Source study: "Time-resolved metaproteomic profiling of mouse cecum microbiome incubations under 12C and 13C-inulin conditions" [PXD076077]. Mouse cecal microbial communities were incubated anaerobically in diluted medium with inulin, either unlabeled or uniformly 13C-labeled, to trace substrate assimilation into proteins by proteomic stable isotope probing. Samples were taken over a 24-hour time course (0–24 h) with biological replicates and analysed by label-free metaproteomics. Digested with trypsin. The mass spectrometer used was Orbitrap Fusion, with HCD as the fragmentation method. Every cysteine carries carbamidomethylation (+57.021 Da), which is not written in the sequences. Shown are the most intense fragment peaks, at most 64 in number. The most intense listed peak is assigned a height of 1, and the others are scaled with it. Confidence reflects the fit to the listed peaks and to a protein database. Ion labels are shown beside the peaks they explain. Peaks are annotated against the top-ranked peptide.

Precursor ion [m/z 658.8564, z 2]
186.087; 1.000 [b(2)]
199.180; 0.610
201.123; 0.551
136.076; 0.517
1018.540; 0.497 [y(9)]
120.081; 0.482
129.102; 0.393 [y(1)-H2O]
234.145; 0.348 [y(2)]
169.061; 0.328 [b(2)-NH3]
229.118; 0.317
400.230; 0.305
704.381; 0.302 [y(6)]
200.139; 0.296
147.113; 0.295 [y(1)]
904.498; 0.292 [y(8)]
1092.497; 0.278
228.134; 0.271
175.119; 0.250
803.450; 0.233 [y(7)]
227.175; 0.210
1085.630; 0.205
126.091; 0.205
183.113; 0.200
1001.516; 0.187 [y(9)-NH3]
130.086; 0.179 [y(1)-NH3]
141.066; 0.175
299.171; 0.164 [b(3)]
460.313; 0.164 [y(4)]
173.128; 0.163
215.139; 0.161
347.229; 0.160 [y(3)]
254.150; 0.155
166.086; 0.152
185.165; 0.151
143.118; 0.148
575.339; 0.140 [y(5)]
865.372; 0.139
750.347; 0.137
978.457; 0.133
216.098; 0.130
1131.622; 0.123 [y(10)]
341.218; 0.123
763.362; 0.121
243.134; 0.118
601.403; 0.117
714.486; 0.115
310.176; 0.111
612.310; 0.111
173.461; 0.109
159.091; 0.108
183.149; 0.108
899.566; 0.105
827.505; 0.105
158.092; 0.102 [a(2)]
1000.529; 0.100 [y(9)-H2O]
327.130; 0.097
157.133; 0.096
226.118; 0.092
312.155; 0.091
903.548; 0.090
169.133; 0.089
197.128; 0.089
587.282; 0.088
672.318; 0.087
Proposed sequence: ANINTVEDLISK
Match probability: 99%
Mods: none; Chemical formula: C56H97N15O21; Matched intensity: 37%; Bonds covered: 10 of 11; Order not shown by the fragments: A1-N2